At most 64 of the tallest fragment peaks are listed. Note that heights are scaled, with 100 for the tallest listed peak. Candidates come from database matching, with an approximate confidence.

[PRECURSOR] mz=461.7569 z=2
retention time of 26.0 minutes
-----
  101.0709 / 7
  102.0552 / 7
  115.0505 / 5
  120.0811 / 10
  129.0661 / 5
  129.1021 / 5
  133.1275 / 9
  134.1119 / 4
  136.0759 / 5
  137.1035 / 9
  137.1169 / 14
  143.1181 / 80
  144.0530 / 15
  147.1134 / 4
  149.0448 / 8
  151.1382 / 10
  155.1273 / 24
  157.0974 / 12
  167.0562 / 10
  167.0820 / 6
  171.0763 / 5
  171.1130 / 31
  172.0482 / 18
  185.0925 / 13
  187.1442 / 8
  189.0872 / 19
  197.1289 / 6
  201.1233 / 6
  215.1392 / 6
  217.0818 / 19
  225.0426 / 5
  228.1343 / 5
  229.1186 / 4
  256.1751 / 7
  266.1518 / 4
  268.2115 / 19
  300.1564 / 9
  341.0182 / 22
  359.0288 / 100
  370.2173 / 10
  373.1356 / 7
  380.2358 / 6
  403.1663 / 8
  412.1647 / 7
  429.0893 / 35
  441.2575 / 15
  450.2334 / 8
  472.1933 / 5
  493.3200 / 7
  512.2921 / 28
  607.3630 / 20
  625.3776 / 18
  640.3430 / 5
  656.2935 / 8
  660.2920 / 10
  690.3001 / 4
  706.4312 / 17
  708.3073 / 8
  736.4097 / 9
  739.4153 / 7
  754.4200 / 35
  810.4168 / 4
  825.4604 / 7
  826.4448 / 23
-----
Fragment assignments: y3 (380.2358) | y4 (493.3200) | y5 (607.3630) | y6 (706.4312) | b2 (217.0818) | a2 (189.0872) | Q immonium (101.0709) | E immonium (102.0552)
Hits:
* SEVNLAQR(+6) (confidence 75%)

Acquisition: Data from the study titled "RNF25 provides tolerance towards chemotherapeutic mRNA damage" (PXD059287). The sample was taken from Homo sapiens. Conditions of this sample: strain: HAP1; material: cells; dose: 5 µM; time: 4 hours; extract: diGly (ubiquitin remnant) peptide enrichment. Cleavage enzyme: trypsin. Instrument and fragmentation method: Q Exactive Plus, HCD.